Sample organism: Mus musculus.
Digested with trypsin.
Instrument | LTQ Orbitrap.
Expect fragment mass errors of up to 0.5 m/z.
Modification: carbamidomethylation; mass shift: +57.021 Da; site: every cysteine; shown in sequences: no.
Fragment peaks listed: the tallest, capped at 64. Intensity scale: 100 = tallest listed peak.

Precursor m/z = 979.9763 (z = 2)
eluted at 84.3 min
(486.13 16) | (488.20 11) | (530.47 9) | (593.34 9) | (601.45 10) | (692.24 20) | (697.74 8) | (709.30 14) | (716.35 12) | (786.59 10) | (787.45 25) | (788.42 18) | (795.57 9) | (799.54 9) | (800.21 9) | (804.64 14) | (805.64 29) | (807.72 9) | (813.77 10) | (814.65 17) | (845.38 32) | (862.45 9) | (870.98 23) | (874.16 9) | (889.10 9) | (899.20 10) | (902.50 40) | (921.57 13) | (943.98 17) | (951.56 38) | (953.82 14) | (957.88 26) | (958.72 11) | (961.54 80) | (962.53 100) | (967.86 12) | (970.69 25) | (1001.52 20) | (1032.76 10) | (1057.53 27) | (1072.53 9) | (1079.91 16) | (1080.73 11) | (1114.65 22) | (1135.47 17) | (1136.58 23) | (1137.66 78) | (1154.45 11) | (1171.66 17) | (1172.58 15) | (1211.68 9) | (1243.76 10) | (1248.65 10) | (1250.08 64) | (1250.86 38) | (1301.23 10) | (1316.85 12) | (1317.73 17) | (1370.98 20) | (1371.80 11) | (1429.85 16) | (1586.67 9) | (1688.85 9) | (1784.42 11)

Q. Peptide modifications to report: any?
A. Yes. Mods: a heavy SILAC label on K16.

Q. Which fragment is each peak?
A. 530.47 [y4], 951.56 [y7], 1137.66 [y9], 870.98 [y14²⁺], 709.30 [b6], 1171.66 [b10], 1429.85 [b12], 593.34 [b5-NH3], 1688.85 [b14-NH3], 1172.58 [b10 13C]

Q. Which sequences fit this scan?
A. AFYNNVLGEYEEYITK(+6) (99%)

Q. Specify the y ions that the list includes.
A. y4, y7, y9 and y14.

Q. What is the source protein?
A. Ornithine aminotransferase, mitochondrial (Oat, P29758), residues 114 to 129.

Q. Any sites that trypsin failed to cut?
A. None present.